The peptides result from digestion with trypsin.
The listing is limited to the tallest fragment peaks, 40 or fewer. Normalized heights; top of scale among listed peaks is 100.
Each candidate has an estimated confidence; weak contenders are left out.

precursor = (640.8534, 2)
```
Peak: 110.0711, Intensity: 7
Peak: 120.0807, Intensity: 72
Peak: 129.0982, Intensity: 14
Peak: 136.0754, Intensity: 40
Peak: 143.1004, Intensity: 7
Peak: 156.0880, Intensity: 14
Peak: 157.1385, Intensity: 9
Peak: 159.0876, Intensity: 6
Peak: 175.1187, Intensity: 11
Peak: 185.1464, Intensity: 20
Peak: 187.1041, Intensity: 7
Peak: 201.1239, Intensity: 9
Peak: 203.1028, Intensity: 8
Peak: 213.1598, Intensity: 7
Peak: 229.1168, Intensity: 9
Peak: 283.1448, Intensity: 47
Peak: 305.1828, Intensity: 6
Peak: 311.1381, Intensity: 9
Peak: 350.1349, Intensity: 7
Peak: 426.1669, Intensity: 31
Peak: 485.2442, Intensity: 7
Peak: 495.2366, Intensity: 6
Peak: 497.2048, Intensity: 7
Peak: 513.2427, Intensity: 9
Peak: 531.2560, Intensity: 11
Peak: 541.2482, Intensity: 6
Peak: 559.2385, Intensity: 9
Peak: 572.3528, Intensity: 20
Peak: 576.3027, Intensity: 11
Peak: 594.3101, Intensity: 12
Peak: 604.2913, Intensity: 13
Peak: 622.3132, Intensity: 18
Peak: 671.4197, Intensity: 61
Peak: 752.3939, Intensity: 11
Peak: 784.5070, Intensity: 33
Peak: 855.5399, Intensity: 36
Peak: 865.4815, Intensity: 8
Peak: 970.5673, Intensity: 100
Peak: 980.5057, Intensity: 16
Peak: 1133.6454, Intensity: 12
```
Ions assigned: imm(F) 120.08; imm(Y) 136.08; y1 175.12; internal-IV 213.16; a2 283.14; b2 311.14; internal-YDA 350.13; b3 426.17; b4 497.20; y5 572.35; y6 671.42; y7 784.51; y8 855.54; y9 970.57; y10 1133.65
Match: FYDAIVNALVR
Assignment confidence: 99%
Calculated mass: 1279.6925 Da
Intensity explained: 66%
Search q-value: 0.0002
Measured neutral mass: 1279.692 Da
Stretches of unproven order: N7-V10